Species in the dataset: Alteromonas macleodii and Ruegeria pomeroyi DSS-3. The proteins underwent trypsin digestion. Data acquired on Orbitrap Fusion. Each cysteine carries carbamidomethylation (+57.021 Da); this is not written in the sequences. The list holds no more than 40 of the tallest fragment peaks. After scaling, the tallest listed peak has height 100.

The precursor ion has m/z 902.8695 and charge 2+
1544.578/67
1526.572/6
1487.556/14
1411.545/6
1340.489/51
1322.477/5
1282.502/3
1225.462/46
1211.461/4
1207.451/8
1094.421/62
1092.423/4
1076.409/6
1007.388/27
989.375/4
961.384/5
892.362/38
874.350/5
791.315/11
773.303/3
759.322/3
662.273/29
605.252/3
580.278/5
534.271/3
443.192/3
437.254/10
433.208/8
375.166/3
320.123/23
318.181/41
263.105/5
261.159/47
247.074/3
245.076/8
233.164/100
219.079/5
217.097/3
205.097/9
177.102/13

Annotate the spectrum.
y5 605.25, y6 +G 662.27, y7 +E 791.32, y8 +T 892.36, y9 +D 1007.39, y10 +S 1094.42, y11 +M 1225.46, y12 +D 1340.49, y13 +F 1487.56, y14 +G 1544.58, b2 +FL 261.16, b3 +G 318.18, b5 +FD 580.28, y2-H2O 245.08, y7-H2O 773.30, y8-H2O 874.35, y9-H2O 989.38, y10-H2O 1076.41, y11-H2O 1207.45, y12-H2O 1322.48, y14-H2O 1526.57, a2 233.16, internal GF-CO 177.10, internal GF 205.10, internal MS 219.08, internal DM 247.07, internal GFD 320.12, internal LGFD 433.21

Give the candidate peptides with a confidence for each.
1) FLGFDMSDTEGRDAED (0.99)

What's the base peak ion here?
The ion a2 gives the peak at m/z 233.164; it corresponds to the first 2 residues (FL), charge 1+, minus CO.

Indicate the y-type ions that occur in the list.
y5, y6, y7, y8, y9, y10, y11, y12, y13 and y14.